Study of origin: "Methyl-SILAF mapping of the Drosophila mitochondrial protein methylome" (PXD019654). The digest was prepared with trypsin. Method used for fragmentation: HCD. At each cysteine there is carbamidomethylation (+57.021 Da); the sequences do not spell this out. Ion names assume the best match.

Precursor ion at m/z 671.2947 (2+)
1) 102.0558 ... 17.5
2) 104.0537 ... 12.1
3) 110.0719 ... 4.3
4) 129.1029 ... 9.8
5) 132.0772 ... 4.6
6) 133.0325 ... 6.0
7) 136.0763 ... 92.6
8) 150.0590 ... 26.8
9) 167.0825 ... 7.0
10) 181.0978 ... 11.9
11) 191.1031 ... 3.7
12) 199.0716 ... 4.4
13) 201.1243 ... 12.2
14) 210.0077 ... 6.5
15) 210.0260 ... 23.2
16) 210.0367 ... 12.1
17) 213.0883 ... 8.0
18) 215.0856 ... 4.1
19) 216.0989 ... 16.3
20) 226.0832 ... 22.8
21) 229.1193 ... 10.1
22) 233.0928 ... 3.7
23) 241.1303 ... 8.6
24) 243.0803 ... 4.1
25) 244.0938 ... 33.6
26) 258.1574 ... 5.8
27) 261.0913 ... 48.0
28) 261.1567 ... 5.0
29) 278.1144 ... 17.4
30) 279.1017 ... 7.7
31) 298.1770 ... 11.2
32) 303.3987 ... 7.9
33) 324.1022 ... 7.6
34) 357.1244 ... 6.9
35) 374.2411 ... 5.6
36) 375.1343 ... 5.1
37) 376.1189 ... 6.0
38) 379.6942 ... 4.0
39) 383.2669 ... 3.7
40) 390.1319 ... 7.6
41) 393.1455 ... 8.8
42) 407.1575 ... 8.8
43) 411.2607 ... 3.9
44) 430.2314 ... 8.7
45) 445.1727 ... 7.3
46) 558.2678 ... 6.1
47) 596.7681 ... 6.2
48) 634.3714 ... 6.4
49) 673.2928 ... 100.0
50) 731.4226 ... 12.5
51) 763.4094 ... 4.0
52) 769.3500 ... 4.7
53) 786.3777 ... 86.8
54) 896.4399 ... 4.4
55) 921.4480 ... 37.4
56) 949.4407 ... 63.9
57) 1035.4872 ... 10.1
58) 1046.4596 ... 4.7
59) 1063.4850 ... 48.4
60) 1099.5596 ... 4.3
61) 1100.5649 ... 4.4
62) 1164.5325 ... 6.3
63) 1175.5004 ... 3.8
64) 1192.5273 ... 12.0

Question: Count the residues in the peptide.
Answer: 11 residues long.

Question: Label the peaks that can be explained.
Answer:
y1 +M	150.0590
y2 +E	279.1017
y3 +N	393.1455
b2 +TR	258.1574
b5 +EGN	558.2678
b6 +D	673.2928
b7 +L	786.3777
b8 +Y	949.4407
b9 +N	1063.4850
b10 +E	1192.5273
b10²⁺	596.7681
y2-H2O	261.0913
y3-H2O	375.1343
y3-NH3	376.1189
b2-NH3	241.1303
b7-NH3	769.3500
b9-NH3	1046.4596
b10-NH3	1175.5004
a8	921.4480
a9	1035.4872
a10	1164.5325
internal DL-CO	201.1243
internal NE-CO	216.0989
internal NE-H2O	226.0832
internal DL	229.1193
internal NE	244.0938
internal YN	278.1144
internal YNE	407.1575
immonium E	102.0558
immonium M	104.0537
immonium Y	136.0763

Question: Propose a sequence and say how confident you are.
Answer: TREGNDLYNEM
ID confidence: secure, 99%

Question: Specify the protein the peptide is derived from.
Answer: ATP synthase subunit beta, mitochondrial (ATPsynbeta, Q05825), residues 217 to 227 (not unique: other genes encoding it, 1).

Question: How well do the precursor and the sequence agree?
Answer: Referenced to the computed m/z of 671.2906, the error is +6.1 ppm.